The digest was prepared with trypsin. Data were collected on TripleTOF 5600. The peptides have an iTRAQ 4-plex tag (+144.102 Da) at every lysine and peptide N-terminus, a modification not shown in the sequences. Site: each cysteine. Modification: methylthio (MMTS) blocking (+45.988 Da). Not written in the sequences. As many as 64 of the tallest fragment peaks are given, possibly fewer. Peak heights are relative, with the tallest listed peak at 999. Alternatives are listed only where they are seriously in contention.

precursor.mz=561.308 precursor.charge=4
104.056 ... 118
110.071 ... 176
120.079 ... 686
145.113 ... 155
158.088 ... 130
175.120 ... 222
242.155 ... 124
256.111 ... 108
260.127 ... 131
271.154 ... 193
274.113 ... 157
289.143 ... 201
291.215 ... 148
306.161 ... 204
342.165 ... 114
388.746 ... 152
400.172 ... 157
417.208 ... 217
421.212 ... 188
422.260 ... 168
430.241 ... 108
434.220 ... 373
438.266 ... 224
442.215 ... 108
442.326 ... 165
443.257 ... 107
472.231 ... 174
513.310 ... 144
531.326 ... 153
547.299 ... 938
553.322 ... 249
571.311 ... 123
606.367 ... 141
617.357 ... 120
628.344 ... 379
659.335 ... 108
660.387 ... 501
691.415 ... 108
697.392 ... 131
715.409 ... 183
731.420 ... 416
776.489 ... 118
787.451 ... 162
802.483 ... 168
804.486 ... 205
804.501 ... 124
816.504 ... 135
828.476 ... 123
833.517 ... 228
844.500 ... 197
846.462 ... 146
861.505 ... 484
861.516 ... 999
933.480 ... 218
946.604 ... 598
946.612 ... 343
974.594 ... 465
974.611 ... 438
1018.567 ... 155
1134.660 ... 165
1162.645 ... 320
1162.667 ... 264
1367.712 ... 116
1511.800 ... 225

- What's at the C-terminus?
  R (arginine).

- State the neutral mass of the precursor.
  2241.203 Da = 4 × (m/z − 1.00728).

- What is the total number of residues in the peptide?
  It contains 19 residues.

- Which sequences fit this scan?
  HRPVGLGLMGFSDALLQMR
Estimated probability: 0.99

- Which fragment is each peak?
  110.071,Imm-H
120.079,Imm-F
175.120,y1
306.161,y2
422.260,b7-H2O(2+)
434.220,y3
438.266,b2
547.299,y4
553.322,b9(2+)
617.357,b4-NH3
660.387,y5
691.415,b5
731.420,y6
804.501,b6
844.500,b7-NH3
846.462,y7
861.516,b7
933.480,y8
946.612,a8
974.594,b8
1162.667,b10
1511.800,b13